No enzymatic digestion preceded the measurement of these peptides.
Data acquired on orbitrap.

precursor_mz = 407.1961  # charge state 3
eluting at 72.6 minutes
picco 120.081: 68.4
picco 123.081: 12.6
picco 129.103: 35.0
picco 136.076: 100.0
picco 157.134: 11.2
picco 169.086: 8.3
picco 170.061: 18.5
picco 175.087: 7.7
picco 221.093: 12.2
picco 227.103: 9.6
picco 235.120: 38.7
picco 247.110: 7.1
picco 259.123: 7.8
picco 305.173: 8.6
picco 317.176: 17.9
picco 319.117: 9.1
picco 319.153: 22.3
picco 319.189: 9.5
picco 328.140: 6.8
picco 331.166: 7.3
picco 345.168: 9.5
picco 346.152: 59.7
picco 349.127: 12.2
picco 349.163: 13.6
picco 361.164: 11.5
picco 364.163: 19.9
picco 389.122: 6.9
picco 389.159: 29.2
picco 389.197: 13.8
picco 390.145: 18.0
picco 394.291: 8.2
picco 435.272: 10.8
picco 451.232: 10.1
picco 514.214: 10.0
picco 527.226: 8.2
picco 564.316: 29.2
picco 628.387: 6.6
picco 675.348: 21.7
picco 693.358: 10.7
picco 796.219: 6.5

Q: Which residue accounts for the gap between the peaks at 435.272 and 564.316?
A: The step is 129.044; glutamate (E) has residue mass 129.043 and matches it.

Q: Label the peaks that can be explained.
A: 435.272 [y(3) +RFL] | 564.316 [y(4) +E] | 693.358 [y(5) +E] | 235.120 [b(2) +HP] | 364.163 [b(3) +E] | 527.226 [b(4) +Y] | 675.348 [y(5)-H2O] | 346.152 [b(3)-H2O] | 227.103 [PE internal] | 120.081 [Imm-F] | 136.076 [Imm-Y]

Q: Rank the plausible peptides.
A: HPEYEERFL (almost certain, 99%)

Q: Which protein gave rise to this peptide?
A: Olfactomedin-like protein 2B (OLFML2B, Q68BL8), residues 239 to 247.

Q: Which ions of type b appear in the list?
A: b2, b3 and b4.